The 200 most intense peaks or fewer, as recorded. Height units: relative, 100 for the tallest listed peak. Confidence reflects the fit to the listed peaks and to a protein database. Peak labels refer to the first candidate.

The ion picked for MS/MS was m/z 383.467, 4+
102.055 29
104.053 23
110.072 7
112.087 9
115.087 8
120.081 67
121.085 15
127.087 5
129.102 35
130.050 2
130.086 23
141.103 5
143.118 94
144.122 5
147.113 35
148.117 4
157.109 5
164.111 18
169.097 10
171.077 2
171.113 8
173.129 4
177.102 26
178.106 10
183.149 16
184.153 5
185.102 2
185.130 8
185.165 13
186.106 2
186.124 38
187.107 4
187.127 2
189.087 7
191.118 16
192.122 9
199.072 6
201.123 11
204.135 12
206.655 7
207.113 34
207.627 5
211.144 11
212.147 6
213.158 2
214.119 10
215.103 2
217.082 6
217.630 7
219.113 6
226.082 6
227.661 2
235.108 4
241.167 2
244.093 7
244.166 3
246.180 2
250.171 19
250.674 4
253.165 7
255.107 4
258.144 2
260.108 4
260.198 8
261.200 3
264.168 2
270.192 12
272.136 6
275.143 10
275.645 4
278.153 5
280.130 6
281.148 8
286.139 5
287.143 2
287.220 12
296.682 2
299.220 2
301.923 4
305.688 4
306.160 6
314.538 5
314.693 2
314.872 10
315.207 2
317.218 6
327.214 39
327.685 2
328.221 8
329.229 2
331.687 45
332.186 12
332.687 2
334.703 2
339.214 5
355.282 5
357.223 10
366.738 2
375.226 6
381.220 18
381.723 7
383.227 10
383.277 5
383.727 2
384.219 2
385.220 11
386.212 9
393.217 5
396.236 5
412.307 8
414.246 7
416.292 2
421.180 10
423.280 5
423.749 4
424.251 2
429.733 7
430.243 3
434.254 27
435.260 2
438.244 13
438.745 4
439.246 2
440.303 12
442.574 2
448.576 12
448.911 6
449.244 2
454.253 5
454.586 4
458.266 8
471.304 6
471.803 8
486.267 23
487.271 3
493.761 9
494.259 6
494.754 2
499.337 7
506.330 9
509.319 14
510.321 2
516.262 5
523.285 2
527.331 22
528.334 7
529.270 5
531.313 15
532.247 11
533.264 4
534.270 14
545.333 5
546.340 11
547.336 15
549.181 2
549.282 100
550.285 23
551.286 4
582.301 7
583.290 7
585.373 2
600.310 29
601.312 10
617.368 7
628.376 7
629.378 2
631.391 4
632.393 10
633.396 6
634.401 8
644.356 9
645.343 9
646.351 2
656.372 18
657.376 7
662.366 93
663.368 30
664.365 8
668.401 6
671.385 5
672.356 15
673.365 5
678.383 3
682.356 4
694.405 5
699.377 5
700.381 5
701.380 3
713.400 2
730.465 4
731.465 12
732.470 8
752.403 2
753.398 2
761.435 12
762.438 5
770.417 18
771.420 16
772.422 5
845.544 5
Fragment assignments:
ion	m/z
y1+	147.113
y2+	278.153
y3+	434.254
y3++	217.630
y4+	549.282
y4++	275.143
y5+	662.366
y5++	331.687
y6+	761.435
y6++	381.220
y7++	438.244
y11+++	454.253
b2+	171.113
b3+	327.214
b3++	164.111
b4+	440.303
b5+	527.331
b5++	264.168
b6+	656.372
b7+	770.417
y1-H2O+	129.102
y1-NH3+	130.086
y5-H2O+	644.356
y5-NH3+	645.343
y7-NH3++	429.733
y8-H2O++	493.761
y11-NH3++	672.356
b5-H2O+	509.319
b7-H2O+	752.403
a2+	143.118
a3+	299.220
a4+	412.307
a5+	499.337
a6+	628.376
int. LS-CO	173.129
int. VI-CO	185.165
int. NV-CO	186.124
int. SE-CO	189.087
int. SE-H2O	199.072
int. LS	201.123
int. VI	213.158
int. NV	214.119
int. SE	217.082
int. EN-H2O	226.082
int. EN	244.093
int. IR	270.192
int. DR	272.136
int. RLS-H2O	339.214
int. RLS	357.223
int. IRL	383.277
int. IDR	385.220
int. RLSE	486.267
int. IDRM	516.262
Imm-E	102.055
Imm-M	104.053
Imm-R-NH3	112.087
a2+ isotope	144.122
y1+ isotope	148.117
int. NV-CO isotope	187.127
y4++ isotope	275.645
y5++ isotope	332.186
y5++ 2nd isotope	332.687
y6++ isotope	381.723
y3+ isotope	435.260
y7++ isotope	438.745
y7++ 2nd isotope	439.246
y11+++ isotope	454.586
int. RLSE isotope	487.271
y8-H2O++ isotope	494.259
b5-H2O+ isotope	510.321
b5+ isotope	528.334
y4+ isotope	550.285
y4+ 2nd isotope	551.286
a6+ isotope	629.378
y5-NH3+ isotope	646.351
b6+ isotope	657.376
y5+ isotope	663.368
y6+ isotope	762.438
b7+ isotope	771.420
b7+ 2nd isotope	772.422
First choice: GIRLSENVIDRMK 99%
PTMs: none
Formula: C64H115N21O20S
Calculated monoisotopic mass: 1529.8348 Da
Matched intensity: 58%
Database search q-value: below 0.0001
Species: Mus musculus

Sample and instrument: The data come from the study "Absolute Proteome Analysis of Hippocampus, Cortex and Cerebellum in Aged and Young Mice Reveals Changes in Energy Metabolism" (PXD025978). The sample is from Mus musculus. Experimental condition: strain: C57BL/10J; extract: SDS lysate, MED FASP LysC and trypsin digest. For digestion, trypsin was used. Fragmentation was carried out by HCD, with Q Exactive HF as the instrument.